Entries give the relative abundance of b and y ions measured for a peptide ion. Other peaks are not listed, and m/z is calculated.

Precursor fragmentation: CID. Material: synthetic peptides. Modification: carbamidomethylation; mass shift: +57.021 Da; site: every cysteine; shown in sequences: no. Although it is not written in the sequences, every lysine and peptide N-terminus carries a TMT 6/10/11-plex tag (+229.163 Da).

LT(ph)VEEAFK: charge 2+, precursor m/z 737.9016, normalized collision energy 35
mz:343.254 int:0.100 <b1>
mz:376.276 int:0.160 <y1>
mz:426.737 int:0.930 <y5^2>
mz:523.344 int:0.130 <y2>
mz:524.268 int:0.170 <b2>
mz:594.381 int:0.210 <y3>
mz:623.337 int:0.080 <b3>
mz:723.424 int:0.230 <y4>
mz:752.379 int:0.080 <b4>
mz:852.466 int:0.470 <y5>
mz:881.422 int:0.120 <b5>
mz:951.535 int:1.000 <y6>
mz:952.459 int:0.430 <b6>
mz:1099.527 int:0.070 <b7>
mz:1132.549 int:0.030 <y7>

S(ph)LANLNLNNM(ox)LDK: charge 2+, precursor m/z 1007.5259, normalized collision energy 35
mz:376.276 int:1.000 <y1>
mz:397.169 int:0.140 <b1>
mz:490.258 int:0.010 <y6^2>
mz:491.303 int:0.140 <y2>
mz:510.253 int:0.030 <b2>
mz:581.290 int:0.240 <b3>
mz:603.821 int:0.010 <y8^2>
mz:604.387 int:0.130 <y3>
mz:660.363 int:0.030 <y9^2>
mz:695.333 int:0.280 <b4>
mz:717.385 int:0.020 <y10^2>
mz:751.422 int:0.090 <y4>
mz:752.903 int:0.040 <y11^2>
mz:808.417 int:0.410 <b5>
mz:809.445 int:0.090 <y12^2>
mz:865.465 int:0.210 <y5>
mz:922.460 int:0.310 <b6>
mz:979.508 int:0.470 <y6>
mz:1035.544 int:0.220 <b7>
mz:1092.592 int:0.360 <y7>
mz:1149.587 int:0.150 <b8>
mz:1206.635 int:0.530 <y8>
mz:1263.630 int:0.090 <b9>
mz:1319.719 int:0.300 <y9>
mz:1410.665 int:0.050 <b10>
mz:1433.762 int:0.330 <y10>
mz:1504.799 int:0.190 <y11>
mz:1523.749 int:0.120 <b11>
mz:1617.883 int:0.180 <y12>
mz:1638.776 int:0.440 <b12>

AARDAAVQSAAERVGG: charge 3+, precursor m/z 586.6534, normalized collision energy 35
mz:194.619 int:0.010 <y4^2>
mz:232.129 int:0.030 <y3>
mz:264.676 int:0.100 <b3^2>
mz:301.207 int:0.060 <b1>
mz:322.190 int:0.580 <b4^2>
mz:330.177 int:0.010 <y7^2>
mz:357.708 int:0.140 <b5^2>
mz:372.244 int:0.090 <b2>
mz:373.693 int:0.030 <y8^2>
mz:388.230 int:0.360 <y4>
mz:393.227 int:0.220 <b6^2>
mz:437.723 int:0.010 <y9^2>
mz:442.761 int:0.340 <b7^2>
mz:487.257 int:0.070 <y10^2>
mz:506.790 int:0.590 <b8^2>
mz:517.273 int:0.180 <y5>
mz:522.775 int:0.060 <y11^2>
mz:528.346 int:0.140 <b3>
mz:550.307 int:0.440 <b9^2>
mz:558.294 int:0.080 <y12^2>
mz:588.310 int:0.020 <y6>
mz:621.344 int:0.730 <b11^2>
mz:643.372 int:0.070 <b4>
mz:659.347 int:0.440 <y7>
mz:685.865 int:0.760 <b12^2>
mz:693.858 int:0.010 <y14^2>
mz:714.410 int:0.050 <b5>
mz:729.376 int:0.180 <y15^2>
mz:746.379 int:1.000 <y8>
mz:763.915 int:0.020 <b13^2>
mz:785.447 int:0.120 <b6>
mz:813.450 int:0.030 <b14^2>
mz:841.960 int:0.010 <b15^2>
mz:874.438 int:0.370 <y9>
mz:884.515 int:0.180 <b7>
mz:973.506 int:0.100 <y10>
mz:1012.574 int:0.050 <b8>
mz:1044.543 int:0.060 <y11>
mz:1099.606 int:0.020 <b9>
mz:1115.580 int:0.170 <y12>
mz:1170.643 int:0.010 <b10>
mz:1230.607 int:0.040 <y13>